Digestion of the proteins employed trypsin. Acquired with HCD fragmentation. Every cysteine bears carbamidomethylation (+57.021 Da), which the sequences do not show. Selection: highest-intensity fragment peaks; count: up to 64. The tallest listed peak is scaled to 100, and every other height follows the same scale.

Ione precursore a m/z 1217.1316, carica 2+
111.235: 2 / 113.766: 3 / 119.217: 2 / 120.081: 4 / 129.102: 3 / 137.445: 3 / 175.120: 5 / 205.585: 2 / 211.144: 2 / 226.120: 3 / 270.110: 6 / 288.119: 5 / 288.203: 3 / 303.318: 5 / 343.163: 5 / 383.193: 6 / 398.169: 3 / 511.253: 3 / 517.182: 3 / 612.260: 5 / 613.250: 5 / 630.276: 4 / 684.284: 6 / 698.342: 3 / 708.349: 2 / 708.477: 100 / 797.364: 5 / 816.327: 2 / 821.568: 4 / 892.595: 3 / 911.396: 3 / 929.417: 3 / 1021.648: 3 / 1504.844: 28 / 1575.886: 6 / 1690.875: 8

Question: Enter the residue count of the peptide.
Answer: Length: 22 residues.

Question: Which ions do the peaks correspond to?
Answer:
- y(1) +R, 175.120
- y(2) +L, 288.203
- y(6), 708.477
- y(7) +I, 821.568
- y(8) +A, 892.595
- y(9) +E, 1021.648
- y(13), 1504.844
- y(14) +A, 1575.886
- y(15) +D, 1690.875
- b(3) +DAT, 288.119
- b(6) +IND, 630.276
- b(9) +IDA, 929.417
- b(3)-H2O, 270.110
- b(4)-H2O, 383.193
- b(6)-H2O, 612.260
- b(6)-NH3, 613.250
- b(9)-H2O, 911.396
- IP internal, 211.144
- IND internal, 343.163
- PEEQEA internal, 684.284

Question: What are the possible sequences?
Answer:
* DATINDIDAPEEQEAIPPLLLR (prob. 0.99)